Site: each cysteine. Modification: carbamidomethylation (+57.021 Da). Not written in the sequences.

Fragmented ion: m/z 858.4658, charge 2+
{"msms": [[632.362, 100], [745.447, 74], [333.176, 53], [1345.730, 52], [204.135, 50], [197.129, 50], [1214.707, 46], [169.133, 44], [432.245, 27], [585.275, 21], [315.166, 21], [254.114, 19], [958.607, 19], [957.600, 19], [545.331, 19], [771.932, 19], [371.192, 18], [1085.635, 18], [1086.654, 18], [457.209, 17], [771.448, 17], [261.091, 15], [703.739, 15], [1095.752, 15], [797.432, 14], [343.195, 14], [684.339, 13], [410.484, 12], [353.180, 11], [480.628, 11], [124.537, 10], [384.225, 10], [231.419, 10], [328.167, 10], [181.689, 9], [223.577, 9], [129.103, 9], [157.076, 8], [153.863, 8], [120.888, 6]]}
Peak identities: y2 +GK = 204.135, y3 +E = 333.176, y4 +V = 432.245, y5 +L = 545.331, y6 +S = 632.362, y7 +L = 745.447, y9 +VL = 957.600, y11 +EQ = 1214.707, y12 +M = 1345.730, y14++ +PV = 771.448, b4 = 371.192, y1-H2O = 129.103, y3-H2O = 315.166, b3-H2O = 254.114, b4-H2O = 353.180, a4 = 343.195, int PV-CO = 169.133, int PV = 197.129, int ME = 261.091, int PVM = 328.167, int PVME = 457.209, int PVMEQ = 585.275, int PVMEQV = 684.339, y9 iso1 = 958.607
First choice: SSPVMEQVLLSLVEGK
Match confidence: near certain
Precursor mass error: -0.3 ppm
Backbone bonds with an ion: 10 of 15
Observed mass: 1714.917 Da

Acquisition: The sample material stems from Homo sapiens. Fragmentation by HCD.